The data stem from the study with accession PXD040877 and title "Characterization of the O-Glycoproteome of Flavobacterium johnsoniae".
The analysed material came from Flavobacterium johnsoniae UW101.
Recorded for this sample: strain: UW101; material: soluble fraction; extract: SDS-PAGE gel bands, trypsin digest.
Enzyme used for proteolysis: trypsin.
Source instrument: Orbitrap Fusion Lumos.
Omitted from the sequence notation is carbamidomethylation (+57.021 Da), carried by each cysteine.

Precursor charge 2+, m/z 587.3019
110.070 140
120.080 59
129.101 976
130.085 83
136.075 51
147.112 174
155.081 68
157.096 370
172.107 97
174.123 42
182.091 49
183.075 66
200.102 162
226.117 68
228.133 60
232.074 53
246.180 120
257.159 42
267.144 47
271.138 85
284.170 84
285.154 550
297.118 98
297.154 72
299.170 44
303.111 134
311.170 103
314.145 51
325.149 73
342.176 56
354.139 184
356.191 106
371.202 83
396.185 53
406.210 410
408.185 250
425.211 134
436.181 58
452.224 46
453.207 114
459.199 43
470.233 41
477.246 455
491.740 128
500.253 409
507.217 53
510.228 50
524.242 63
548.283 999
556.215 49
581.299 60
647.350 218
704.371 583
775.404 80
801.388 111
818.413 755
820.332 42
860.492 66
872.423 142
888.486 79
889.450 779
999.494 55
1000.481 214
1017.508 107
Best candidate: GVQANGVAACVK
P(correct): 99%
Mods: only the fixed ones
Monoisotopic mass: 1172.5972 Da
Explained intensity: 74%
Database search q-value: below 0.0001
Organism: Flavobacterium johnsoniae
Measured neutral mass: 1172.589 Da
Annotated peaks: y1 (147.112) | y2 (246.180) | y3 (406.210) | y4 (477.246) | y5 (548.283) | y6 (647.350) | y7 (704.371) | y8 (818.413) | y9 (889.450) | y10 (1017.508) | b2 (157.096) | b3 (285.154) | b4 (356.191) | b5 (470.233) | y1-NH3 (130.085) | y8-NH3 (801.388) | y9-NH3 (872.423) | y10-NH3 (1000.481) | b3-H2O (267.144) | b5-H2O (452.224) | b5-NH3 (453.207) | b6-NH3 (510.228) | a2 (129.101) | a3 (257.159) | internal QA-CO (172.107) | internal QA (200.102) | internal VQ (228.133) | internal AC (232.074) | internal NGV (271.138) | internal VQA (299.170) | internal AAC (303.111) | internal QAN (314.145) | internal ANGV (342.176)